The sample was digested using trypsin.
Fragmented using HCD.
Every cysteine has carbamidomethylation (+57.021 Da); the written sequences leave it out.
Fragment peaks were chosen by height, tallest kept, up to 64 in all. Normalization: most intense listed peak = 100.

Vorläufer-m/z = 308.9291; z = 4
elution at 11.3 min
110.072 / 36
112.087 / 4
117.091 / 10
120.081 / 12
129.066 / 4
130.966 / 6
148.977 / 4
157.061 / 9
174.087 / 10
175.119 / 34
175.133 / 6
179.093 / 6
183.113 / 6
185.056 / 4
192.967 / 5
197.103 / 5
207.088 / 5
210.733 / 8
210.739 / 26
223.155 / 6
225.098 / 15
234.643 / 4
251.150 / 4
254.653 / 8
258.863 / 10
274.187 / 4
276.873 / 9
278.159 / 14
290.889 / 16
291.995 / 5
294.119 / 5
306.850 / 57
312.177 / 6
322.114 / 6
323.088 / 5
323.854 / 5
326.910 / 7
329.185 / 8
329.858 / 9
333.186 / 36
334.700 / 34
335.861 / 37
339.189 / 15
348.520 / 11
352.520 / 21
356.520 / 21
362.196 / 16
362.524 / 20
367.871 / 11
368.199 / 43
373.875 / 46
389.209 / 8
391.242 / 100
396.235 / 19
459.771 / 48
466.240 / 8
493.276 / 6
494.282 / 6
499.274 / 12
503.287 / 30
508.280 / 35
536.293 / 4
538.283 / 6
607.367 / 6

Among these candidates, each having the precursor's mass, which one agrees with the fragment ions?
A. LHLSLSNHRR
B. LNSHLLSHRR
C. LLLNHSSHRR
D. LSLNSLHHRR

B fits best.

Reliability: firm
Matched peaks: 391.242 y6²⁺, 306.850 y7³⁺, 459.771 y7²⁺, 373.875 y9³⁺, 335.861 y8³⁺, 110.072 immonium H, 334.700 y5²⁺, 175.119 y1, 503.287 y8²⁺, 225.098 internal SH, 278.159 y4²⁺, 494.282 y8-H2O²⁺, 538.283 y4-NH3, 223.155 internal HL-CO, 207.088 internal SH-H2O, 197.103 internal SH-CO, 251.150 internal HL, 234.643 y3²⁺, 112.087 immonium R-NH3